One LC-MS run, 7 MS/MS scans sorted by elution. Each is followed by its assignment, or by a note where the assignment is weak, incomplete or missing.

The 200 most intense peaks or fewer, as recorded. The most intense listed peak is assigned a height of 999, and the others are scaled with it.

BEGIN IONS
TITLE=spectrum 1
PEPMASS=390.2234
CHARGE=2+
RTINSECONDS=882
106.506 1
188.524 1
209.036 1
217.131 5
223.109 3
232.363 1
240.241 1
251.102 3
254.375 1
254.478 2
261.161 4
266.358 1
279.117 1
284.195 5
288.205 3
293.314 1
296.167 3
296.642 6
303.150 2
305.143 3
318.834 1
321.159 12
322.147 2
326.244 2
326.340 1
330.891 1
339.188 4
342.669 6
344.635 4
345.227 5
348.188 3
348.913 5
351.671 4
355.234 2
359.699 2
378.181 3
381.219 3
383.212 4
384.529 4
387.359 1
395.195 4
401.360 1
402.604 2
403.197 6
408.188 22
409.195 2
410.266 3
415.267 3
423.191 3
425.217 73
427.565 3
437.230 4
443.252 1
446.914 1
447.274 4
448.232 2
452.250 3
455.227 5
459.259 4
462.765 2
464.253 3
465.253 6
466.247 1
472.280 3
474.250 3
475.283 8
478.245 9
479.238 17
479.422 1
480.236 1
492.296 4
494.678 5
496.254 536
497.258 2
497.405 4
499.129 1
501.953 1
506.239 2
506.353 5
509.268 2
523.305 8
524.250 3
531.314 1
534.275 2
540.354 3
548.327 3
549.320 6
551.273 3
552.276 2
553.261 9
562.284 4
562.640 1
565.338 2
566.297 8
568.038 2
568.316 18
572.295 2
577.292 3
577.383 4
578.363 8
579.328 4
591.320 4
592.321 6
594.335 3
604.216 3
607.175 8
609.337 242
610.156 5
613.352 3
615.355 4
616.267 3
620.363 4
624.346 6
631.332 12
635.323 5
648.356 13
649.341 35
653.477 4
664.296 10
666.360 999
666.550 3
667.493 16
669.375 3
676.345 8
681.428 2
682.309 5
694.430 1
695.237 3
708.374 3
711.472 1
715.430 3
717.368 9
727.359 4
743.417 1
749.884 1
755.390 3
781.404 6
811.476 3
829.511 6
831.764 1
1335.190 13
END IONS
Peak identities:
666.360  y6
496.254  y4
609.337  y5
425.217  y3
649.341  y6-NH3
408.188  y3-NH3
648.356  y6-H2O
321.159  y2-NH3
478.245  y4-H2O
284.195  b3
591.320  y5-H2O
296.167  y5-H2O++
223.109  internal SY-CO
251.102  internal SY
381.219  precursor-H2O++
355.234  b4
497.258  y4 isotope
409.195  y3-NH3 isotope
Likeliest peptide: LGIASYR
ID confidence: strong
Chemical formula: C35H58N10O10 | Measured neutral mass: 778.432 Da

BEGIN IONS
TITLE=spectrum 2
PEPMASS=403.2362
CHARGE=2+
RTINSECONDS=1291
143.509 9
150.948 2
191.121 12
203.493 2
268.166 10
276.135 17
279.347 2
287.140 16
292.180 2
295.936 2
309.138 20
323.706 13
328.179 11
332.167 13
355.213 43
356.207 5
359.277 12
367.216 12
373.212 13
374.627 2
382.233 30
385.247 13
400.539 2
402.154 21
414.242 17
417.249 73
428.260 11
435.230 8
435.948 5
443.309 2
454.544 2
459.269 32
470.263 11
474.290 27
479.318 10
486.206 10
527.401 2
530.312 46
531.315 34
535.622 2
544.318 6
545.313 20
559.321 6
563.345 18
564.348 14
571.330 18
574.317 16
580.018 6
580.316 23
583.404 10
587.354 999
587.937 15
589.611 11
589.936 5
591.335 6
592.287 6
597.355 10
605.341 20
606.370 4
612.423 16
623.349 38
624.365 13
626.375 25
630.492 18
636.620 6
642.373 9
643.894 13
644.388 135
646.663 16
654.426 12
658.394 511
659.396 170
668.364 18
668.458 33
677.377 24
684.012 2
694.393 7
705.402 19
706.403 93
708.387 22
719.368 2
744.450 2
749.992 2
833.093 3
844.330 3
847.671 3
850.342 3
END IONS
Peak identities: -
Likeliest peptide: unassigned
Measured neutral mass: 804.458 Da

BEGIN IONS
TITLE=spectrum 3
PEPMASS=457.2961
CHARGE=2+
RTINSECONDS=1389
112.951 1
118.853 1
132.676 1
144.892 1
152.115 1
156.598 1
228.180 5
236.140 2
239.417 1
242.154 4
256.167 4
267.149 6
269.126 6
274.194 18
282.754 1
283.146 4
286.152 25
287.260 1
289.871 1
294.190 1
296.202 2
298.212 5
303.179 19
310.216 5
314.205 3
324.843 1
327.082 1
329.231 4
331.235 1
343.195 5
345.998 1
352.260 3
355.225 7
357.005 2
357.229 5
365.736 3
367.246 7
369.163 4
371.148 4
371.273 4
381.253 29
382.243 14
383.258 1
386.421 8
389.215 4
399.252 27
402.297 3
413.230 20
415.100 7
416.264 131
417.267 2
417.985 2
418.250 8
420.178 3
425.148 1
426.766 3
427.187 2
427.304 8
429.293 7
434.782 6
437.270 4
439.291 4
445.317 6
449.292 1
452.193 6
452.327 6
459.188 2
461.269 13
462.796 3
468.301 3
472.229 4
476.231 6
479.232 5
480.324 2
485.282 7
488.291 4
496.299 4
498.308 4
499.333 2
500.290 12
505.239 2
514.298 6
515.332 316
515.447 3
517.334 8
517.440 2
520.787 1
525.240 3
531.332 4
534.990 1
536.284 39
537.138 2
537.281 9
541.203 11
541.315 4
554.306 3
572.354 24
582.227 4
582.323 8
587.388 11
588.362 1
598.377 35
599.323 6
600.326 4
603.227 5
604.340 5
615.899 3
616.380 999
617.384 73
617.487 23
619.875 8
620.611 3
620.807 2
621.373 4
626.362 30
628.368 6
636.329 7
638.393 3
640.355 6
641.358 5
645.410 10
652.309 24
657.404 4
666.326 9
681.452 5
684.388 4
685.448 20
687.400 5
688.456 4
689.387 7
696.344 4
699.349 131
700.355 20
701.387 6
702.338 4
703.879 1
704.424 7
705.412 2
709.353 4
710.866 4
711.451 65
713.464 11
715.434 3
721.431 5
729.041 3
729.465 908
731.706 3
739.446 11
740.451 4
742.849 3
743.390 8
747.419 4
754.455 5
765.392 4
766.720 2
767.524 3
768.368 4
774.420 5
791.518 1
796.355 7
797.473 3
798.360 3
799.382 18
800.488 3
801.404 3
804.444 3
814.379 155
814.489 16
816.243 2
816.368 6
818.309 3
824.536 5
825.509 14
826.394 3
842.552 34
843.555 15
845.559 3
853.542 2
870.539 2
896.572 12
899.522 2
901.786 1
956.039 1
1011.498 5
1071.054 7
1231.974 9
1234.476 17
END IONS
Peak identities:
616.380  y5
729.465  y6
515.332  y4
416.264  y3
617.384  y5 isotope
711.451  y6-H2O
842.552  y7
381.253  b4-H2O
286.152  y2-NH3
303.179  y2
843.555  y7 isotope
298.212  b3
824.536  y7-H2O
498.308  y4-NH3
417.267  y3 isotope
480.324  b5-H2O
Likeliest peptide: ALITVIQR
ID confidence: very strong
Chemical formula: C41H76N12O11 | Measured neutral mass: 912.578 Da

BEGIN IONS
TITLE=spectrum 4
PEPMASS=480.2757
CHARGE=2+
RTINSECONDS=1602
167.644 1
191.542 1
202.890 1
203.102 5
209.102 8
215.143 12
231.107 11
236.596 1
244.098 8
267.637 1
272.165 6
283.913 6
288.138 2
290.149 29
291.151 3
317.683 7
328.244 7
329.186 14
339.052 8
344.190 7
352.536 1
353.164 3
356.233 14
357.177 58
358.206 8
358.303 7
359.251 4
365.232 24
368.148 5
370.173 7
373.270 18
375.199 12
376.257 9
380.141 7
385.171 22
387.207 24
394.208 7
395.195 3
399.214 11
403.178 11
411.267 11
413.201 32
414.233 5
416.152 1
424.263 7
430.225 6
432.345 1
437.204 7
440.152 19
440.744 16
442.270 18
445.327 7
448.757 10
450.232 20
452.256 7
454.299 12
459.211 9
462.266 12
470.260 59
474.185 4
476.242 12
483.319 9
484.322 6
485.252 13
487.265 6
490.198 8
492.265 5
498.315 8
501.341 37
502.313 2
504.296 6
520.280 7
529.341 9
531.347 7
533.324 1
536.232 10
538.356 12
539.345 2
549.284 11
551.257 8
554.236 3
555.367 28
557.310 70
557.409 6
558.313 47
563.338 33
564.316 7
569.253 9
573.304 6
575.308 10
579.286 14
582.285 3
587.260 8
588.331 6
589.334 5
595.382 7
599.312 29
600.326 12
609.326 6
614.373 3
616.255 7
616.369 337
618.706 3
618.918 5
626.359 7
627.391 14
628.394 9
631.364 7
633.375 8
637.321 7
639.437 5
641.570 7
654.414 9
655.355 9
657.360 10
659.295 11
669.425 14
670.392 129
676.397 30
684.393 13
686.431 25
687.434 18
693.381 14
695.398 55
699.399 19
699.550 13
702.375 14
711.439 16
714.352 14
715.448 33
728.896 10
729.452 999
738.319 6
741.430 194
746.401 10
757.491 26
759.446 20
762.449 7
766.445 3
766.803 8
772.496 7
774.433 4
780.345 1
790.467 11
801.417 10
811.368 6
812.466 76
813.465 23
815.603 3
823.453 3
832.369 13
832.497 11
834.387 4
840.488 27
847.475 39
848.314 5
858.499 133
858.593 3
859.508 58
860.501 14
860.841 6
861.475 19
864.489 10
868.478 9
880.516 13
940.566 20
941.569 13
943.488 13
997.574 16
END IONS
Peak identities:
729.452  y6
616.369  y5
858.499  y7
470.260  internal IDQL
859.508  y7 isotope
357.177  internal IDQ
501.341  y4
840.488  y7-H2O
365.232  y6++
711.439  y6-H2O
459.211  b4
569.253  b5-H2O
203.102  a2
Likeliest peptide: TEIDQLLK
ID confidence: moderate
Measured neutral mass: 958.537 Da

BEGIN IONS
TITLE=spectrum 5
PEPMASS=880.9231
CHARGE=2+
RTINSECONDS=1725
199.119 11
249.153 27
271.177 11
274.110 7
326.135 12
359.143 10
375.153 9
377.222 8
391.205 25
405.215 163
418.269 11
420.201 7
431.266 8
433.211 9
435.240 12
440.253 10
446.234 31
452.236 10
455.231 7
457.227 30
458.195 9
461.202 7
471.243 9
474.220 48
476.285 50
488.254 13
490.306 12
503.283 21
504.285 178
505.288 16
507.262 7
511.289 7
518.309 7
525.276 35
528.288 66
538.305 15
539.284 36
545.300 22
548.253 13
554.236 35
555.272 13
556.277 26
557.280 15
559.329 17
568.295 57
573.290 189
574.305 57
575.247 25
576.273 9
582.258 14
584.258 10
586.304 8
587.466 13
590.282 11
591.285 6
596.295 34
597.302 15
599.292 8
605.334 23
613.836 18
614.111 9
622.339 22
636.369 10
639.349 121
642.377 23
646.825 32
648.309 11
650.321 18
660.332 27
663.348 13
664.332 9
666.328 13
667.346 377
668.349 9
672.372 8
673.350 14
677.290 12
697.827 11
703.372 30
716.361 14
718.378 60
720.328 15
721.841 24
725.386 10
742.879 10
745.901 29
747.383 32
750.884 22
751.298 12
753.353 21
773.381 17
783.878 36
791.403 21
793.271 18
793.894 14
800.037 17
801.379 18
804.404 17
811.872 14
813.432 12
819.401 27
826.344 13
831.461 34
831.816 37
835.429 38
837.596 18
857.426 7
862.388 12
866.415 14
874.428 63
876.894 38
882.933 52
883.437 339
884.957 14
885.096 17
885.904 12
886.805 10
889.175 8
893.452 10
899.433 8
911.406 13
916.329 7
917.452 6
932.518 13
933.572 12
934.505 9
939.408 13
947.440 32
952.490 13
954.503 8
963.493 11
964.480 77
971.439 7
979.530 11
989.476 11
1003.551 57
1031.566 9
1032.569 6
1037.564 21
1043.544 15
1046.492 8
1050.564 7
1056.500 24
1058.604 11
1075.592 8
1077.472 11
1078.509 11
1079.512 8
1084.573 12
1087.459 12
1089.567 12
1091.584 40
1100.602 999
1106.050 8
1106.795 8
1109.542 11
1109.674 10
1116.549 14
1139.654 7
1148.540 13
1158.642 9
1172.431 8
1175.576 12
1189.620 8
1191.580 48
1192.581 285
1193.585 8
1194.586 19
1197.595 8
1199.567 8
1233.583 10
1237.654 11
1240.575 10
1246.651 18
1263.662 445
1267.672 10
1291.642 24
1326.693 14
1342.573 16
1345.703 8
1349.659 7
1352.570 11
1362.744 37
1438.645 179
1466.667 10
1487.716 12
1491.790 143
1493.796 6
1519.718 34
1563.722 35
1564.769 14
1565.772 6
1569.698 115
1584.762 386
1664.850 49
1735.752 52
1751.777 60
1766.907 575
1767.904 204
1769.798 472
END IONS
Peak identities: -
Likeliest peptide: no reliable match
Measured neutral mass: 1759.832 Da

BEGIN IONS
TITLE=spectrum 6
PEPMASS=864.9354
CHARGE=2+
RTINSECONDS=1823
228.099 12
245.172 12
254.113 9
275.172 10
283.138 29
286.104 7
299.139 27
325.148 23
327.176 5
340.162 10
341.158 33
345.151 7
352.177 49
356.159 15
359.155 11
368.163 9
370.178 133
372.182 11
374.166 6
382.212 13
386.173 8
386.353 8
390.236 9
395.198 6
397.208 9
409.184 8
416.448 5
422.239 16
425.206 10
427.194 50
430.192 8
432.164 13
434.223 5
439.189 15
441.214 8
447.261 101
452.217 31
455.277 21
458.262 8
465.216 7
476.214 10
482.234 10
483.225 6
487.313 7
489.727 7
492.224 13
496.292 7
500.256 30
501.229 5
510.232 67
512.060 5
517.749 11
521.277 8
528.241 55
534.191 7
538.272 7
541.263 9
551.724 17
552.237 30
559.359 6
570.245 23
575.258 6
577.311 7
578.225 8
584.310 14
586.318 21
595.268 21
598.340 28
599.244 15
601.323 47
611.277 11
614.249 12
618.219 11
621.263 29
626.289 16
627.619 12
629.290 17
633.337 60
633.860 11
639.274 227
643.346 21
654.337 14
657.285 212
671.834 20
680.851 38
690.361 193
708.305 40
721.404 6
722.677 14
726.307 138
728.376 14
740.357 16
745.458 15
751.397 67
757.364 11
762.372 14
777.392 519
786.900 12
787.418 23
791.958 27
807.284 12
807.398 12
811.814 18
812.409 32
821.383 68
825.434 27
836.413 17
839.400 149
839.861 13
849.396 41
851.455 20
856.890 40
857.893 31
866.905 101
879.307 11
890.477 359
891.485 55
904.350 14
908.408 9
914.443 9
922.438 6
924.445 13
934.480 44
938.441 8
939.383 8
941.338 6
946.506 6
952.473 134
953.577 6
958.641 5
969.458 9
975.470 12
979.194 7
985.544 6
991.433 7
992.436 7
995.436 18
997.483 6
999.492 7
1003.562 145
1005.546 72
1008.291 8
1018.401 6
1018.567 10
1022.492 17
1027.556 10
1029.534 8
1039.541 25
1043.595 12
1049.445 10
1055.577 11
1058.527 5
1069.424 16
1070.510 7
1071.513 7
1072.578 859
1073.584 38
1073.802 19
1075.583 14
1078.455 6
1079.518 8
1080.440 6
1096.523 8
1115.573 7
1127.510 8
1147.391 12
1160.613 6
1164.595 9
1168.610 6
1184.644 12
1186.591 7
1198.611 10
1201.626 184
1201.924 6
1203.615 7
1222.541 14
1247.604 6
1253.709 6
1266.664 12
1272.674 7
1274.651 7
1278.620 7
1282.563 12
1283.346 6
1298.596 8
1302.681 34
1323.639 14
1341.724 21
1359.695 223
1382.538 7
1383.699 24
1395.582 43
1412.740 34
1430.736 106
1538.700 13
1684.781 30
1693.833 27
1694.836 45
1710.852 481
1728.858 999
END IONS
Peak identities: -
Likeliest peptide: not identified
Measured neutral mass: 1727.856 Da

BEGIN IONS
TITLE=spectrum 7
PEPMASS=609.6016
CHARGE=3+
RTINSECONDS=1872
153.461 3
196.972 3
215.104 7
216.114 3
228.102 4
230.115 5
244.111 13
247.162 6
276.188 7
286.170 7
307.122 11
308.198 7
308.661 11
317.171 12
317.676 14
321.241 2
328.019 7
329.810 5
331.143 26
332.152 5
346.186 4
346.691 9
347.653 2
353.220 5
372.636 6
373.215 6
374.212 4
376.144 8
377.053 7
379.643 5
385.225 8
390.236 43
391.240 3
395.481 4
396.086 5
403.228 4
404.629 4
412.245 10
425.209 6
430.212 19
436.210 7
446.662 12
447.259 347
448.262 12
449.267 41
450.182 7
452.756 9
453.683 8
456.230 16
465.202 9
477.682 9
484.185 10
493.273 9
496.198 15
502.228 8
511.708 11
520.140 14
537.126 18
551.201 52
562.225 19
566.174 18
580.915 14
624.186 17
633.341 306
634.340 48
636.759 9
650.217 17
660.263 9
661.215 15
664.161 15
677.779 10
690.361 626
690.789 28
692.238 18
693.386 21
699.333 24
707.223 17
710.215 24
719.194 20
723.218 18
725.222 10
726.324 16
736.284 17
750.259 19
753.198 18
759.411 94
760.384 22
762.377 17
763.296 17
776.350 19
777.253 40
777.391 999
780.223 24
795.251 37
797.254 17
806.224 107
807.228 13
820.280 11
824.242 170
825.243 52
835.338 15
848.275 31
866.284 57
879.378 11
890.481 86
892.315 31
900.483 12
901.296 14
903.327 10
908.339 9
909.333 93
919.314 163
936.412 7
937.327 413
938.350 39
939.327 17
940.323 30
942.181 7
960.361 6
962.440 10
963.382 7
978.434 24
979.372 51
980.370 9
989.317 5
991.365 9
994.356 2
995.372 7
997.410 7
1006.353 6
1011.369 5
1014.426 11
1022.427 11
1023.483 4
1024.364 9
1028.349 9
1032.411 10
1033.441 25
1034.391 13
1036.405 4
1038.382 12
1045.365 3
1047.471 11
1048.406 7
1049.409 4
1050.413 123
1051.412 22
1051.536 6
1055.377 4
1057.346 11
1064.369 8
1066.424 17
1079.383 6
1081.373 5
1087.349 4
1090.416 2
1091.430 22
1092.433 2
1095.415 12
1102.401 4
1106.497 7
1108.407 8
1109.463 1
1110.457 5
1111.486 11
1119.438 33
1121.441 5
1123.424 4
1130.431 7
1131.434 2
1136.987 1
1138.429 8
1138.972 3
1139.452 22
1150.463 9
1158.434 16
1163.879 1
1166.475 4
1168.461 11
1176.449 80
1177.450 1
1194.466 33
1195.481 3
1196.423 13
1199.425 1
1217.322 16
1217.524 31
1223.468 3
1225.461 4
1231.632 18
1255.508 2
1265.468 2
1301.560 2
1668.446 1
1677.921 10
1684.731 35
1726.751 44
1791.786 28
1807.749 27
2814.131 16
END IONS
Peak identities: -
Likeliest peptide: none found
Measured neutral mass: 1825.783 Da

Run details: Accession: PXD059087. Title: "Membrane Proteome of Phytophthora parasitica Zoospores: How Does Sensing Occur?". Species: Phytophthora nicotianae. Sample conditions: material: zoospore flagella membrane fraction; time: zoospore stage; medium: V8 liquid medium, then 2% water agar for 7 days, zoospores released in water; extract: membrane-enriched (Mem-PER), SDS-PAGE gel band in-gel tryptic digest. The digesting enzyme was trypsin. Which instrument? timsTOF Pro.